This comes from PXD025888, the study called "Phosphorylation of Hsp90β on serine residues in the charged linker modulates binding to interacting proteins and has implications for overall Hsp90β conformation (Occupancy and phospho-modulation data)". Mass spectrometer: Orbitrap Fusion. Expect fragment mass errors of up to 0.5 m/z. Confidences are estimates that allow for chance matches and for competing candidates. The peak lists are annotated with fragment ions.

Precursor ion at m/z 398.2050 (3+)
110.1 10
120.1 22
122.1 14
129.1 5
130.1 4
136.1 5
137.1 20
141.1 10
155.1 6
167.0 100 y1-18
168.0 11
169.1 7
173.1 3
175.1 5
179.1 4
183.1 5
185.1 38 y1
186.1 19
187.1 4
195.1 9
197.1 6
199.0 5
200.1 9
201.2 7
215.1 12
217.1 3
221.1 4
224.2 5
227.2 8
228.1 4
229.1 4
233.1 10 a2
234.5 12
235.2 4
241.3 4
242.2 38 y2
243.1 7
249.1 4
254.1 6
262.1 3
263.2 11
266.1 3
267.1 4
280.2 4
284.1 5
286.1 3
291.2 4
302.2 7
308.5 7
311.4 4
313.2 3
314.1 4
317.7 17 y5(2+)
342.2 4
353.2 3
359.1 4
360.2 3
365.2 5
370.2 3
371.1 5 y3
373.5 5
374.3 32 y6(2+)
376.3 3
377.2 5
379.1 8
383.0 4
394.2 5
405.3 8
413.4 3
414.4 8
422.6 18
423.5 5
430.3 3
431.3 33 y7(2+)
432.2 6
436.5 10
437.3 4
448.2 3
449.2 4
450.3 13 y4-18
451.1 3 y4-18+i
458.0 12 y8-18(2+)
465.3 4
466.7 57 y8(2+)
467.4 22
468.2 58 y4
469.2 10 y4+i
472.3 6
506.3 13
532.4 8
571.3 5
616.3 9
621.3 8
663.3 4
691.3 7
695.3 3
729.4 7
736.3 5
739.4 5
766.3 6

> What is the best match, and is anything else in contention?
EMANLR(+10.01)PEGR(+10.01) 0.99

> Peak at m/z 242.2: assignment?
Ion y2 is the peak at m/z 242.2: the last 2 residues (GR), charge 1+.

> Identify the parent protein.
Rab3 GTPase-activating protein catalytic subunit (RAB3GAP1, Q15042), residues 610 to 619.

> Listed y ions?
y1, y2, y3, y4, y5, y6, y7 and y8.

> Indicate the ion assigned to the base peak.
Ion y1-18 is the peak at m/z 167.0: the last residue (R), charge 1+ after loss of water.